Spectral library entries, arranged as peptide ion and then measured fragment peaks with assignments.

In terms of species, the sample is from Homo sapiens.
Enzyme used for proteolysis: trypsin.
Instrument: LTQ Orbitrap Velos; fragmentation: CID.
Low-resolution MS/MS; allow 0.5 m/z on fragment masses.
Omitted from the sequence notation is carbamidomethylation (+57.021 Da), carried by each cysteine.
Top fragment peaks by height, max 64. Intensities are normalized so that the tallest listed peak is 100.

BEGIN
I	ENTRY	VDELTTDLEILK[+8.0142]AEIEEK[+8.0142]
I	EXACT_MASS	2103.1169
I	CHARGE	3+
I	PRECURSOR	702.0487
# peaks
344.3  6 [b3]
411.2  6
489.3  6
505.1  7
523.3  8
533.2  8
540.3  5 [b5-H2O]
544.8  5 [y9++]
551.2  11
552.2  4
569.3  11
570.3  9
609.3  5
612.8  9 [b11-H2O++]
618.7  5
619.6  6
647.5  5
657.4  4
659.5  5
662.4  4
664.7  5
665.7  15 [y11++]
666.4  13
667.3  11
669.7  5
671.0  8
723.5  13 [y12++]
726.4  7 [y6]
727.6  6
730.6  4
733.9  5
739.9  5
740.9  8
751.4  5
753.8  5
755.3  9
757.7  6
772.6  5
774.1  46 [y13++]
775.1  8
781.6  6
797.5  6
806.4  5
815.7  6
822.9  5
824.5  100 [y14++]
825.5  10
831.7  8
854.0  5
855.1  5
858.7  4
859.9  4
863.6  4
881.0  41 [y15++]
882.1  9
890.5  5
936.6  11 [y16-H2O++]
937.7  4
939.7  12
945.7  68 [y16++]
946.5  8
985.3  6
994.4  5
1003.2  30 [y17++]
END
Probability correct: 0.99

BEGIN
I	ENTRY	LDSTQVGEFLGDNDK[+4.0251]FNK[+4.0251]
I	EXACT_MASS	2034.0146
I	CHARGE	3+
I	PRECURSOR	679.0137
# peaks
316.1  6 [b3]
381.3  6
474.0  7
476.2  18
477.2  6
509.2  6
530.0  6 [y9++]
544.1  5
545.2  6 [b5]
547.4  9
582.4  6
590.9  32
591.8  8
597.1  23
597.9  8
601.3  14
603.0  16
604.0  14
624.4  6
626.7  15
636.7  6
644.2  18 [b6]
645.1  7 [b6 13C]
651.5  6
652.9  7
695.6  11
696.6  39 [y12++]
697.5  11
726.5  5
742.5  6
745.7  29
746.5  43
773.5  9 [y6]
788.8  5
801.1  23
802.1  17
803.2  8
810.0  39 [y14++]
811.0  10
823.1  9
845.5  7
852.1  7
860.2  16
861.1  23
863.5  7
877.1  5
878.0  9
881.6  12
882.6  6
895.0  11
895.9  6
903.8  85 [y16++]
904.6  100
905.4  15
944.7  8
945.5  13 [y8]
946.5  7 [y8 13C]
952.6  20
953.6  10
960.8  6
961.7  34 [y17++]
962.5  14
971.5  30
972.5  12
END
Probability correct: 0.99

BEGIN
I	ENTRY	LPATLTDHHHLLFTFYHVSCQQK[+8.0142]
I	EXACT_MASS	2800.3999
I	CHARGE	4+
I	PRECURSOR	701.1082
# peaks
448.1  12
548.2  13
571.2  10 [y4]
600.4  10
606.2  24
618.9  14 [b11++]
631.6  12
638.9  12
644.3  13
645.2  13
651.7  28
653.0  11
658.1  64 [y5]
659.3  30 [y5 13C]
660.2  14
663.7  18
666.3  23
667.4  17
668.6  75
672.6  39
673.3  100
674.5  14
727.3  14
755.6  10
756.5  12
757.3  39 [y6]
758.3  14 [y6 13C]
766.5  13
768.7  17
769.5  23
783.3  19 [y12++]
791.0  15
793.2  13
801.2  16
802.0  32
803.2  16
807.1  23
811.0  11
824.5  13
834.7  15
835.6  19
839.6  17
840.7  65 [b21+++ or y20+++]
841.6  36
858.6  42
859.5  13
860.3  10
864.4  97
865.2  54
891.2  13
894.4  57 [y7]
895.5  22 [y7 13C]
896.9  35 [y22+++]
897.9  21
900.4  19
908.4  27 [y14++]
909.5  12
913.3  10
916.4  20
938.3  14
945.0  11
954.5  19 [b16++]
955.5  16
1045.6  11 [y16++]
END
Probability correct: 0.99

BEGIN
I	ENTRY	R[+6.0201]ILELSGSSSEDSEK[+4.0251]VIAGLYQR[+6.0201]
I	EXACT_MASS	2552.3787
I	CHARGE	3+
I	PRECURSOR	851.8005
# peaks
518.2  14 [b4]
529.4  7 [y9++]
631.4  17 [b5]
642.3  54 [y5]
643.3  18 [y5 13C]
644.4  8
713.4  83 [y6]
714.4  19 [y6 13C]
715.4  8
717.5  7
718.3  11 [b6]
719.5  8
764.6  7
766.9  9
775.3  11 [b7]
790.4  7
793.0  7
798.7  7
799.6  10
806.8  10
809.0  18
810.0  26
811.3  14
816.1  12
816.7  30
817.5  9
820.3  18
821.5  11
824.6  11
826.4  100 [y7]
827.4  30 [y7 13C]
855.9  12 [b16-NH3++ or b16-H2O++]
862.5  11 [b8]
863.6  11
864.6  17 [b16++]
911.7  10
919.3  9
920.5  9
921.5  8
925.4  88 [y8]
926.5  38 [y8 13C]
927.6  10
949.3  14
977.4  7
1018.6  12 [y19++]
1019.6  10
1036.5  9 [b10]
1056.5  7
1057.6  13 [y9]
1058.6  20
1059.8  9
1083.6  7
1087.5  7
1106.8  8
1114.4  10
1165.5  18 [b11]
1166.4  7 [b11 13C]
1280.5  30 [b12]
1281.6  14 [b12 13C]
1282.6  7
1367.6  9 [b13]
1368.6  7 [b13 13C]
1496.6  32 [b14]
1497.6  16 [b14 13C]
END
Probability correct: 0.99

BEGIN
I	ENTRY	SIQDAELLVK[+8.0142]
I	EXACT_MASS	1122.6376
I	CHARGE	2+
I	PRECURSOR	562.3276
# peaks
173.1  18 [a2]
201.1  11 [b2]
246.3  4
254.3  5 [y2]
298.2  4
367.4  13 [y3]
381.3  4
427.2  5 [b4-NH3]
431.5  3
444.2  4 [b4]
453.4  100 [y8-H2O++]
455.9  3
458.2  3
462.3  62 [y4-H2O or y8++]
480.4  20 [y4]
487.1  4
488.2  19
497.2  4 [b5-H2O]
498.1  3
499.1  3
515.3  6 [b5]
517.6  3
518.7  5
523.6  4
524.4  3
526.2  7
527.1  12
529.7  4
530.7  3
534.3  3
535.4  4
587.3  3
591.4  3 [y5-H2O]
609.4  19 [y5]
610.5  11
621.1  4
623.0  3
626.4  4
628.5  4
644.3  5 [b6]
653.3  8
680.5  29 [y6]
681.5  5 [y6 13C]
686.9  3
700.2  3
705.5  4
712.8  3
742.5  3
752.5  5
757.4  5 [b7]
783.1  3
795.4  52 [y7]
796.4  16 [y7 13C]
852.5  5 [b8-H2O]
853.4  5
870.5  4 [b8]
871.5  7
877.5  8
906.5  12 [y8-NH3]
907.6  3 [y8-NH3 13C]
923.5  81 [y8]
924.5  37 [y8 13C]
969.5  11 [b9]
970.5  9 [b9 13C]
END
Probability correct: 0.99

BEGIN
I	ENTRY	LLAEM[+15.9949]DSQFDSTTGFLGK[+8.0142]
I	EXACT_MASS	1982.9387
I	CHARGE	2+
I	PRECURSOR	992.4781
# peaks
325.3  8
374.2  7
427.3  7 [b4]
461.1  7
463.0  7
473.3  6
529.2  28 [y5]
630.3  27 [y6]
689.2  10 [b6]
730.6  6
731.4  20 [y7]
737.5  6
779.7  7
780.6  7
795.4  6
818.4  53 [y8]
819.4  19 [y8 13C]
843.6  7
844.6  6
859.5  6
861.4  10
870.4  14 [y16-H2O++]
871.4  7
879.6  8 [y16++]
886.4  9 [b8-H2O]
904.3  14 [b8]
915.4  8 [y9-H2O]
918.4  7
933.4  86 [y9]
934.4  32 [y9 13C]
935.4  7
944.2  7
951.5  15
960.6  20
961.3  6
1051.5  8 [b9]
1053.4  6
1078.5  8
1079.4  6
1080.4  100 [y10]
1081.4  57 [y10 13C]
1082.4  11
1166.4  13 [b10]
1167.5  11 [b10 13C]
1183.7  7
1191.4  17 [y11-NH3]
1192.3  14 [y11-NH3 13C]
1208.5  28 [y11]
1209.4  16 [y11 13C]
1295.5  48 [y12]
1296.5  27 [y12 13C]
1297.6  10
1410.4  27 [y13]
1411.5  34
1412.6  12
1557.5  21 [y14]
1558.6  16 [y14 13C]
1559.4  6
1560.6  6
1755.6  7 [b16-NH3]
1757.7  7 [y16]
1772.5  8
1773.6  7
1774.7  13
END
Probability correct: 0.99